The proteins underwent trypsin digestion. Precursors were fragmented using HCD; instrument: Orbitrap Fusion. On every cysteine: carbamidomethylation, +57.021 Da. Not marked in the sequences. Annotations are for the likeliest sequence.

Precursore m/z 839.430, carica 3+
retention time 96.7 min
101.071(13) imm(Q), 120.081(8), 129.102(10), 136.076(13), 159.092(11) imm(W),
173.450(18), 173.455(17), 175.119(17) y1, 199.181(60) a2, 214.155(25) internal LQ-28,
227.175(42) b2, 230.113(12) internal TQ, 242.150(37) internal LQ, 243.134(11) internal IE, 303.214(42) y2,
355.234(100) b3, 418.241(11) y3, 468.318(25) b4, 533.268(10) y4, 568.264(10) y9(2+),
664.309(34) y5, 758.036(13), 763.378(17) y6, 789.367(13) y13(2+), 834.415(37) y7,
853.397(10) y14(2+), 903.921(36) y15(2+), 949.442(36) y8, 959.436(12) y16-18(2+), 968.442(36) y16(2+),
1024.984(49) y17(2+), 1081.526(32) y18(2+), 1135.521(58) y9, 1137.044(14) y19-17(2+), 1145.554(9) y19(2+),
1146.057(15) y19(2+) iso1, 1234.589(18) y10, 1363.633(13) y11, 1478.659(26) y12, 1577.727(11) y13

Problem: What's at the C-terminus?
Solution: Arginine (R).

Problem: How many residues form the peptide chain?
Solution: 21 residues long.

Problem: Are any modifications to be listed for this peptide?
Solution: No reportable modification.

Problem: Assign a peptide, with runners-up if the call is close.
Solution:
* ILQIIETQVDEVWDAVMDDKR (confidence 99%)

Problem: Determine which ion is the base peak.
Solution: The ion observed at m/z 355.234 is b3. It represents the first 3 residues (ILQ), charge 1+.

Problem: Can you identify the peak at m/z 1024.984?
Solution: The peak at m/z 1024.984 comes from y17(2+), that is, the last 17 residues (IETQVDEVWDAVMDDKR), charge 2+.

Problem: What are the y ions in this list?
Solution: y1, y2, y3, y4, y5, y6, y7, y8, y9, y10, y11, y12, y13, y14, y15, y16, y17, y18 and y19.

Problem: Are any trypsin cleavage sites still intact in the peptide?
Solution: The sequence shows 1: after K20.